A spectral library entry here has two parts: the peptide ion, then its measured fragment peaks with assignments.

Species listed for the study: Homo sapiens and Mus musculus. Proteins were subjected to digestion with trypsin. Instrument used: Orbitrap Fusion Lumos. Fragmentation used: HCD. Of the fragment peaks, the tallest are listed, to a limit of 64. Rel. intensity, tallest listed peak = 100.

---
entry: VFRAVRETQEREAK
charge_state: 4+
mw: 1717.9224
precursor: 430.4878
mz_array: [147.113, 177.055, 178.277, 185.165, 208.954, 218.150, 219.150, 252.151, 365.230, 426.234, 426.483, 458.254, 467.846, 485.928, 486.263, 488.789, 491.936, 492.270, 492.909, 495.594, 497.928, 500.940, 501.268, 501.602, 507.271, 509.944, 515.615, 515.949, 518.943, 519.274, 523.272, 523.605, 524.947, 525.281, 528.948, 529.278, 530.623, 530.952, 531.285, 534.622, 534.951, 535.284, 540.625, 540.960, 544.304, 567.973, 568.307, 594.825, 608.826, 609.678, 615.681, 617.338, 636.667, 642.337, 648.326, 648.675, 658.850, 674.996, 679.354, 693.350, 707.655, 728.881, 737.876, 743.383]
intensity_array: [13, 11, 5, 4, 4, 17, 6, 4, 5, 14, 10, 24, 6, 9, 14, 6, 62, 64, 9, 5, 4, 4, 63, 67, 9, 6, 39, 52, 4, 6, 4, 4, 34, 46, 5, 13, 20, 90, 100, 5, 33, 39, 7, 9, 7, 9, 14, 5, 9, 6, 4, 5, 4, 28, 11, 5, 6, 24, 4, 4, 11, 5, 6, 5]
label: ["y1", null, null, null, null, "y2", "a2", "y4 2+", "b6 2+", "prec-NH3 4+", "prec-NH3 4+ M+1", "b11 3+", null, null, "y4-NH3", null, null, null, null, null, null, null, "b12 3+", "b12 3+ M+1", null, null, null, null, null, null, null, null, "b13 3+", "b13 3+ M+1", null, null, null, null, null, null, null, null, "y13 3+", "y13 3+ M+1", "b9 2+", null, null, null, "b10 2+", null, null, null, null, null, null, null, "y11 2+", null, null, null, null, null, null, null]
Chance of being right: 0.99

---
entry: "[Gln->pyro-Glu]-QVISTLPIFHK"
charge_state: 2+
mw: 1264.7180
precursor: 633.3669
mz_array: [147.113, 171.076, 173.128, 178.275, 183.113, 183.149, 187.144, 197.129, 199.181, 201.123, 211.144, 215.139, 227.175, 240.134, 243.134, 258.145, 266.162, 276.156, 284.159, 284.172, 285.135, 296.197, 298.213, 321.193, 324.192, 393.214, 411.224, 431.241, 450.235, 471.774, 476.251, 482.225, 494.262, 512.273, 513.282, 528.316, 544.325, 599.304, 607.345, 615.355, 623.367, 623.856, 624.361, 641.377, 754.461, 762.398, 763.400, 800.929, 855.509, 873.376, 875.483, 876.484, 889.491, 924.528, 942.540, 961.572, 985.473, 988.561, 989.568, 1090.616, 1103.057, 1118.609, 1137.622, 1240.092]
intensity_array: [18, 5, 7, 7, 7, 7, 4, 6, 12, 8, 4, 6, 7, 4, 3, 10, 4, 9, 5, 11, 3, 11, 3, 3, 29, 7, 8, 12, 3, 13, 23, 3, 19, 3, 4, 5, 3, 3, 9, 4, 6, 3, 6, 100, 27, 4, 9, 4, 24, 5, 7, 18, 6, 3, 45, 5, 3, 5, 20, 6, 5, 17, 3, 5]
label: ["y1", null, "internal IS-CO", null, "a2", "internal LP-CO", "internal TL-CO", "internal TL-H2O", null, "internal IS", "internal LP", "internal TL", null, null, null, null, "y2-H2O", null, null, "y2", "internal FH", "a3", null, "y5 2+", "b3", "b4-H2O", "b4", "y3", null, "y8 2+", null, null, "b5-H2O", "b5", null, "y9 2+", "y4", null, "b6-H2O", null, null, null, "prec-H2O 2+", "y5", "y6", null, null, null, "y7", null, null, null, null, "y8-H2O", "y8", null, null, null, null, null, null, null, null, null]
Chance of being right: 0.99

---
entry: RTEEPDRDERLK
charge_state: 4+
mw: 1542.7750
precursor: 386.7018
mz_array: [147.113, 156.077, 157.109, 178.276, 181.097, 209.092, 212.041, 214.130, 230.161, 236.143, 240.146, 241.082, 258.156, 264.169, 268.141, 268.493, 272.136, 273.174, 275.183, 286.152, 297.047, 338.195, 342.177, 343.174, 343.521, 353.709, 359.204, 365.715, 369.188, 377.696, 394.189, 399.236, 402.204, 402.236, 408.738, 414.757, 416.298, 417.245, 429.203, 450.731, 457.741, 464.237, 466.252, 482.217, 484.215, 488.247, 491.223, 491.721, 498.248, 500.229, 505.773, 506.267, 506.765, 513.352, 514.778, 516.241, 545.341, 547.288, 561.783, 565.298, 570.293, 579.300, 595.247, 728.321]
intensity_array: [15, 6, 5, 22, 7, 8, 13, 8, 6, 5, 14, 5, 32, 30, 10, 5, 6, 40, 10, 9, 16, 9, 4, 11, 12, 9, 34, 7, 5, 4, 7, 8, 4, 15, 13, 8, 5, 10, 4, 31, 7, 17, 14, 5, 19, 16, 5, 8, 6, 40, 9, 18, 19, 5, 100, 20, 13, 11, 5, 11, 8, 6, 4, 7]
label: ["y1", null, null, null, null, null, null, null, "a2", null, "b2-H2O", null, "b2", "y4-H2O 2+", "internal ER-H2O", null, "internal DR", "y4 2+", null, "internal ER", null, null, null, null, "y8 3+", null, "a3", null, "b3-H2O", null, null, "internal ERL", null, null, "y6 2+", null, "y3", null, null, null, "y7-NH3 2+", null, "y7 2+", null, "internal PDRD", "a4", "b8-H2O 2+", null, null, "b8 2+", "y8-H2O 2+", "y8-NH3 2+", "y8-NH3 2+ M+1", null, "y8 2+", "b4", "y4", null, null, null, "y9-H2O 2+", "y9 2+", null, "b6"]
Chance of being right: 0.99

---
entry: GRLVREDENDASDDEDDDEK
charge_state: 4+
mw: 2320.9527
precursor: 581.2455
mz_array: [147.112, 178.053, 178.274, 178.284, 185.055, 203.066, 204.134, 212.103, 231.061, 245.077, 258.145, 276.155, 318.093, 319.161, 341.145, 360.103, 375.218, 391.182, 413.730, 414.484, 418.230, 455.188, 475.131, 476.591, 478.251, 486.264, 505.262, 506.209, 513.613, 519.287, 519.622, 535.273, 542.220, 551.279, 556.793, 560.285, 564.271, 564.762, 573.275, 584.273, 592.786, 604.330, 621.236, 628.305, 657.824, 662.816, 671.821, 672.322, 691.362, 720.328, 720.829, 729.335, 732.267, 750.279, 777.843, 786.848, 805.405, 865.305, 934.447, 962.325, 980.333, 991.468, 1049.355, 1067.364]
intensity_array: [5, 8, 4, 3, 4, 5, 8, 3, 4, 7, 6, 9, 3, 9, 5, 2, 5, 5, 9, 6, 3, 3, 2, 3, 8, 3, 22, 11, 4, 7, 11, 19, 2, 4, 4, 11, 7, 7, 34, 4, 100, 10, 29, 33, 3, 12, 10, 11, 11, 3, 3, 17, 6, 17, 4, 13, 16, 22, 7, 4, 17, 12, 5, 17]
label: ["y1", null, null, null, "internal SD-H2O", "internal SD", null, null, "internal DD", "internal ED", "y2-H2O", "y2", "internal SDD", null, null, "internal DDE", null, "y3", "b7 2+", null, null, null, "internal DDED", null, "b8 2+", null, null, "y4", null, null, null, "b9 2+", null, null, null, null, null, null, null, "b10-NH3 2+", "b10 2+", null, "y5", "b11 2+", null, "b12-H2O 2+", "b12 2+", "b12 2+ M+1", null, "b13-H2O 2+", "b13-H2O 2+ M+1", "b13 2+", "y6-H2O", "y6", "b14-H2O 2+", "b14 2+", null, "y7", null, "y8-H2O", "y8", null, "y9-H2O", "y9"]
Chance of being right: 0.99